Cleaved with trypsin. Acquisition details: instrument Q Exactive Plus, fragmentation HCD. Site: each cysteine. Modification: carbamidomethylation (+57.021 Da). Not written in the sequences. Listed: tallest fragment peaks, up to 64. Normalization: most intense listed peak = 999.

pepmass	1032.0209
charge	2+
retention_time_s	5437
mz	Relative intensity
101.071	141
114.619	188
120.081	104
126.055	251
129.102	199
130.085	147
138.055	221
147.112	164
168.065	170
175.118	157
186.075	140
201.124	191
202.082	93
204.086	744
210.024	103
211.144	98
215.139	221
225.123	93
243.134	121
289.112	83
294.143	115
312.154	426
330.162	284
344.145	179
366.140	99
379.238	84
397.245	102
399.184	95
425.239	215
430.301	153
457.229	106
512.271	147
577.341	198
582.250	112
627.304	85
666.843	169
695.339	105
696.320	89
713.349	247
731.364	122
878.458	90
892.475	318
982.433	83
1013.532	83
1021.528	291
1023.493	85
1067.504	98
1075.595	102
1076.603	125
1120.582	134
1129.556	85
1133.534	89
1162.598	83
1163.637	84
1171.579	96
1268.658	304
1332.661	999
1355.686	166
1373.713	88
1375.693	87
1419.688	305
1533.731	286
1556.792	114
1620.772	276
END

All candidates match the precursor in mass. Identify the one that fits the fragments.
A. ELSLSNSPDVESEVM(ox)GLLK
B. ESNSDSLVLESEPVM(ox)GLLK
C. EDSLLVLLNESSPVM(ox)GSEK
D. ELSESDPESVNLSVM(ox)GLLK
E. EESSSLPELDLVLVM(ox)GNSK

A, peptide ELSLSNSPDVESEVM(ox)GLLK.

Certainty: 90%
Fragment matches:
129.102,y1-H2O
130.085,y1-NH3
147.112,y1
201.124,int. LS
202.082,int. SN
215.139,a2
225.123,b2-H2O
243.134,b2
289.112,int. SNS
312.154,b3-H2O
330.162,b3
344.145,int. DVE
399.184,int. SPDV
425.239,b4-H2O
430.301,y4
512.271,b5-H2O
577.341,y5
627.304,b6-NH3
666.843,y12++
713.349,b7-H2O
731.364,b7
892.475,y8
1021.528,y9
1023.493,p-NH3++
1120.582,y10
1332.661,y12
1419.688,y13
1533.731,y14
1620.772,y15